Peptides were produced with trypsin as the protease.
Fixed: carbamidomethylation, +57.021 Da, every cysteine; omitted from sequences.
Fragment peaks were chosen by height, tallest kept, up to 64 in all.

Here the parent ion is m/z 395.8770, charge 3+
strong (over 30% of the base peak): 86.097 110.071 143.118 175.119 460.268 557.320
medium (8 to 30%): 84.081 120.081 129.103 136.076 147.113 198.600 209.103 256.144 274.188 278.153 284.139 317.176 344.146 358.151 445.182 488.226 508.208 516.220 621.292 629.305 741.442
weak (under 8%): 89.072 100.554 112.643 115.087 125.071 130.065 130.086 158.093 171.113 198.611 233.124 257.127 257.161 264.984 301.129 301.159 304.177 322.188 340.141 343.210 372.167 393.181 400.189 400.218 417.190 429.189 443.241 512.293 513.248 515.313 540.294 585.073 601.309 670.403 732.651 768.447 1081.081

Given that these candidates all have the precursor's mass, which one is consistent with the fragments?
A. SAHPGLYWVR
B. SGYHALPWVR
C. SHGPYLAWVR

B fits best. Compare the matched b and y ions: 4 for A, 9 for B and 3 for C.

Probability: 99%
Peak annotations: y1 175.119, y2 274.188, y3 460.268, y4 557.320, y5 670.403, y6 741.442, b4 445.182, b5 516.220, b6 629.305, y1-NH3 158.093, y2-NH3 257.161, y3-NH3 443.241, y4-NH3 540.294, a4 417.190, a5 488.226, a6 601.309, internal-HA 209.103, internal-PW-CO 256.144, internal-PW 284.139, internal-YH 301.129, internal-HAL 322.188, internal-GYH 358.151, internal-YHA 372.167, internal-GYHA 429.189, immonium L/I 86.097, immonium H 110.071, immonium Y 136.076